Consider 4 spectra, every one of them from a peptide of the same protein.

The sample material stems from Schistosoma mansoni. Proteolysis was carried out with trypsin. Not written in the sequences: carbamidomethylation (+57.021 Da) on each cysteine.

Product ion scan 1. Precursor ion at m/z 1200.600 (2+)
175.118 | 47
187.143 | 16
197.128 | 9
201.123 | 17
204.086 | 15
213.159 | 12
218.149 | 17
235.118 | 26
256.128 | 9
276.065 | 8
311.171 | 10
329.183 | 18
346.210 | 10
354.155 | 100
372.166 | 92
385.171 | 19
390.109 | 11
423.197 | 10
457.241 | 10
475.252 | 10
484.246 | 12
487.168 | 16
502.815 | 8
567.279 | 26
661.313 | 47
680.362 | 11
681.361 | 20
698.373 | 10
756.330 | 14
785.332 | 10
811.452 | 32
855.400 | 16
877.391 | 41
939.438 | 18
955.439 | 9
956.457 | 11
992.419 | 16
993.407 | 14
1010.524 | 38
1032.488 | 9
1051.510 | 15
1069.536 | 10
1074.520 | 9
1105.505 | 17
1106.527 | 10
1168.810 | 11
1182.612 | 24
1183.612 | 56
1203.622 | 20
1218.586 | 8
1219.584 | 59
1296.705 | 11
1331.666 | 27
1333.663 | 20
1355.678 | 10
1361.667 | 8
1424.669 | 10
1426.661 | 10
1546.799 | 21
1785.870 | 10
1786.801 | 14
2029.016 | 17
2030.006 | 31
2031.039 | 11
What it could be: {"SFHPGTEVTILLLDTDGEEQAK": "99%"}
Labelled peaks:
218.149,y2
346.210,y3
475.252,y4
661.313,y6
877.391,y8
992.419,y9
1105.505,y10
1218.586,y11
1331.666,y12
2029.016,y19
372.166,b3
756.330,b7
855.400,b8
956.457,b9
1069.536,b10
1182.612,b11
201.123,y2-17
329.183,y3-17
457.241,y4-18
354.155,b3-18
1051.510,b10-18
235.118,internal HP
256.128,internal PGT
385.171,internal PGTE
2030.006,y19+i

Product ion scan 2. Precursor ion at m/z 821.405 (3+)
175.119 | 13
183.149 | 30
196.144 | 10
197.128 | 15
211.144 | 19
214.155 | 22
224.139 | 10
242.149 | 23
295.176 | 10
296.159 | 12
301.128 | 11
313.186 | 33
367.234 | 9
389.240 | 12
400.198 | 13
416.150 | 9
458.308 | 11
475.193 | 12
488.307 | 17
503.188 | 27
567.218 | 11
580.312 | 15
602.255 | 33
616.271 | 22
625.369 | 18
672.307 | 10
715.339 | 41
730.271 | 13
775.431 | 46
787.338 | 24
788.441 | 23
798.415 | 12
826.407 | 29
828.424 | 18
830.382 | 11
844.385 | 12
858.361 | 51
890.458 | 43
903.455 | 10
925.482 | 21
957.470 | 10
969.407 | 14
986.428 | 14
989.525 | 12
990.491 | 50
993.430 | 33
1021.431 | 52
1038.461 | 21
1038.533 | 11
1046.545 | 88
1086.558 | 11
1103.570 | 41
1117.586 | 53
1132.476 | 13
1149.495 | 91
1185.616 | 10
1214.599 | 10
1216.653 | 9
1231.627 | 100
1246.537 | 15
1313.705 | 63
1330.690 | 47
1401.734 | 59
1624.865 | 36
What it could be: {"YKQDHDAYQPLLSDYHVLEK": "99%"}
Labelled peaks:
389.240,y3
488.307,y4
625.369,y5
313.186,y5^2
788.441,y6
903.455,y7
990.491,y8
1103.570,y9
1216.653,y10
1313.705,y11
672.307,b5
787.338,b6
858.361,b7
1021.431,b8
1149.495,b9
1246.537,b10
1086.558,y9-17
1132.476,b9-17
830.382,a7
400.198,internal YHV
503.188,internal SDYH
Further peaks fit a co-eluting peptide: QLAVNAGVDSTELVAR, 2+, precursor 821.94. Ions: y1 175.119, b2 242.149, y4 458.308, y7 775.431, y8 890.458, y9 989.525, y10 1046.545, y11 1117.586, y12 1231.627, y13 1330.690, y14 1401.734

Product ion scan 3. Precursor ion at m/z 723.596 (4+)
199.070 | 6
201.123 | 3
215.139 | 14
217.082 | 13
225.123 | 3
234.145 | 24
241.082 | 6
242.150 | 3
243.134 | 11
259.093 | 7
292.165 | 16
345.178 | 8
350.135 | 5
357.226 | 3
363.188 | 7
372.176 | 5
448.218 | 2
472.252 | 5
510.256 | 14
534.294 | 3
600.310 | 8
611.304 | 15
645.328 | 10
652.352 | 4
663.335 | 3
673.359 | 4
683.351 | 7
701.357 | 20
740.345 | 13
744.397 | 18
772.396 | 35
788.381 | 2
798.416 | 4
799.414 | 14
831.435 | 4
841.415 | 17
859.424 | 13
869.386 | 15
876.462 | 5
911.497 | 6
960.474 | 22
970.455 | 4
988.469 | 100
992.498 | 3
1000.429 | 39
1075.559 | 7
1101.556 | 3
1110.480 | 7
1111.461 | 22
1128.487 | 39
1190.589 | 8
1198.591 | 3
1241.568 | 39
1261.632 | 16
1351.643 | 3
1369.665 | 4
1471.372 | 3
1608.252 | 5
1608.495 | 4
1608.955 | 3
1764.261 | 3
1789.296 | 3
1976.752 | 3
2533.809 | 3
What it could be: {"SIRDQTASELEEYKIQMEETFESK": "99%"}
Labelled peaks:
234.145,y2
363.188,y3
510.256,y4
611.304,y5
740.345,y6
869.386,y7
1000.429,y8
1128.487,y9
1241.568,y10
1369.665,y11
201.123,b2
357.226,b3
472.252,b4
600.310,b5
701.357,b6
772.396,b7
859.424,b8
988.469,b9
1101.556,b10
345.178,y3-18
1110.480,y9-18
1111.461,y9-17
683.351,b6-18
841.415,b8-18
970.455,b9-18
673.359,a6
744.397,a7
831.435,a8
960.474,a9
199.070,internal SE-18
215.139,internal EL-28
217.082,internal SE
225.123,internal EL-18
241.082,internal EE-18
242.150,internal IQ
243.134,internal EL
259.093,internal EE
292.165,internal YK
372.176,internal ELE
534.294,internal EYKI

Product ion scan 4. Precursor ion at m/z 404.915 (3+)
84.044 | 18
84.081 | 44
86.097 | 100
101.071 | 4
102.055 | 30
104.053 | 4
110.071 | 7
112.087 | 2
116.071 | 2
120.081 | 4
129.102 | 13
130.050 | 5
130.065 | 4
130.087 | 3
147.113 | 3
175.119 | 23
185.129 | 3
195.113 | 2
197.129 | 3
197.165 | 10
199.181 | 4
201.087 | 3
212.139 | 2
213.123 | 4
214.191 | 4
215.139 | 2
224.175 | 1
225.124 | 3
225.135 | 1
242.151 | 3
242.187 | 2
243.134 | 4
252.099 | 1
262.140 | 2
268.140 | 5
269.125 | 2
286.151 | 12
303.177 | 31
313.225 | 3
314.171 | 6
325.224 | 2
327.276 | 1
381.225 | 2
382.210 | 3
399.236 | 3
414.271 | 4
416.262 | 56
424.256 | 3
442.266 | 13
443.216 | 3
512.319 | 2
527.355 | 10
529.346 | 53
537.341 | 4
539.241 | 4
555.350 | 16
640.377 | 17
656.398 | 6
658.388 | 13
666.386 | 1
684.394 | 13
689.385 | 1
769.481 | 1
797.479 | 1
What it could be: {"KIAELELLQR": "99%"}
Labelled peaks:
175.119,y1
303.177,y2
416.262,y3
529.346,y4
658.388,y5
242.187,b2
313.225,b3
442.266,b4
555.350,b5
684.394,b6
797.479,b7
286.151,y2-17
512.319,y4-17
640.377,y5-18
224.175,b2-18
424.256,b4-18
213.123,b4-17^2
537.341,b5-18
666.386,b6-18
214.191,a2
414.271,a4
527.355,a5
656.398,a6
769.481,a7
185.129,internal IA
201.087,internal AE
215.139,internal EL-28
225.124,internal EL-18
242.151,internal LQ
243.134,internal EL
314.171,internal IAE
443.216,internal AELE
84.044,immonium E-18
84.081,immonium K-17
86.097,immonium L/I
101.071,immonium Q
102.055,immonium E
112.087,immonium R-17

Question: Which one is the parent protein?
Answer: LTD domain-containing protein (A0A5K4FFR4).

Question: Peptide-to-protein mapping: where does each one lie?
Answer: YKQDHDAYQPLLSDYHVLEK (174-193), SIRDQTASELEEYKIQMEETFESK (266-289), KIAELELLQR (328-337), SFHPGTEVTILLLDTDGEEQAK (542-563).

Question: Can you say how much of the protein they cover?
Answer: 13%, that is 76 of 593 residues.